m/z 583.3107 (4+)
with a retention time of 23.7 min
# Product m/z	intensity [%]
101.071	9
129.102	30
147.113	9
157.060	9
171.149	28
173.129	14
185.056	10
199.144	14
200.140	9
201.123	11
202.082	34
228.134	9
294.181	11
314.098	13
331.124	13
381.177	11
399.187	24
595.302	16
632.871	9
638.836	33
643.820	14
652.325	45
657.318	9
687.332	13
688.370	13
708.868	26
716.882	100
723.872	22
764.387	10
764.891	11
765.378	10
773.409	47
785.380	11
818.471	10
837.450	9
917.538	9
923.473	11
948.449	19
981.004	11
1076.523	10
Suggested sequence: VVTANGDQLGVMNTRDALEKAK (prob. 90%)
PTMs: none
Molecular formula: C97H168N30O34S
Cleavages seen: 8 of 21
From protein: Translation initiation factor IF-3 (infC, B2UMJ5)
Protein's organism: Akkermansia muciniphila
Neutral mass: 2329.214 Da
Identified fragments:
101.071: immonium Q
129.102: y1-H2O
147.113: y1
171.149: a2
199.144: b2
200.140: y2-H2O
201.123: y2-NH3
638.836: y11++
657.318: b7
688.370: y12++
716.882: y13++
785.380: b8
837.450: y15++
923.473: y17++

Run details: Sample origin: Akkermansia muciniphila ATCC BAA-835. Conditions of this sample: strain: MucT (ATCC BAA-835); material: cells; medium: basal medium; treatment: vehicle control; time: 21 h. Protein cleavage by trypsin. How were the spectra acquired? On Orbitrap Exploris 480, using HCD.